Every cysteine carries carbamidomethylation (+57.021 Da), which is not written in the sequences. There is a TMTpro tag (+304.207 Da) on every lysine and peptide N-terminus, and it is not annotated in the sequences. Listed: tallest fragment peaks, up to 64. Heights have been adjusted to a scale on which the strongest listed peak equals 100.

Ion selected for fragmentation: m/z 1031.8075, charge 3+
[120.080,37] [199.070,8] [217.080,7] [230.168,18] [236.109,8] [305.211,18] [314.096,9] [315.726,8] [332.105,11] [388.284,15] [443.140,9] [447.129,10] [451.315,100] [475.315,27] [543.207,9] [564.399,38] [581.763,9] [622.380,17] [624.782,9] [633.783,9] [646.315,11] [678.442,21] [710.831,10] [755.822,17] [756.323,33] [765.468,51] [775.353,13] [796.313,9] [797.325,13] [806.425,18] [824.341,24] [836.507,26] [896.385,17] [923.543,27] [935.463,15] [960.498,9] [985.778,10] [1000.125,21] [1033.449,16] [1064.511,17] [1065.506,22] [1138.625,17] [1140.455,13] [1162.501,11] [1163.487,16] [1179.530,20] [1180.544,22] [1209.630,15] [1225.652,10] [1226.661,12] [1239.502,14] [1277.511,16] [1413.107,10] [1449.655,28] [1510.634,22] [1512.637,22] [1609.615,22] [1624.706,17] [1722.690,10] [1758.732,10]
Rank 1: GLFS(+79.97)DEEDSEDLFSSQSASNLK (0.99)
Error: -11.4 ppm
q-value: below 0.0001
Neutral mass: 3092.401 Da
Stretches of unproven order: G1-L2, S4-E6, S9-F13, S15-Q16
What each peak is:
  120.08 F immonium
  199.07 internal SE-H2O
  217.08 internal SE
  305.21 intact tag
  314.10 internal EDS-H2O
  332.11 internal EDS
  447.13 internal DSED
  451.32 y1+
  475.32 b2+
  564.40 y2+
  622.38 b3+
  678.44 y3+
  765.47 y4+
  806.43 b5-H3PO4+
  836.51 y5+
  923.54 y6+
  935.46 b6-H3PO4+
  1033.45 b6+
  1064.51 b7-H3PO4+
  1138.63 y8+
  1162.50 b7+
  1179.53 b8-H3PO4+
  1180.54 b8-H3PO4+ iso1
  1225.65 y9+
  1226.66 y9+ iso1
  1277.51 b8+
  1510.63 b11-H3PO4+

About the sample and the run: The study's record names Homo sapiens and Bos taurus. Conditions of this sample: strain: Expi293; material: cell line tryptic peptides; treatment: pooled quench conditions; extract: phosphopeptide enriched (Zr IMAC); pooled channels: Tris, hydroxylamine, methylamine quench. Digestion was done with trypsin. MS/MS on Orbitrap Ascend, fragmentation by HCD.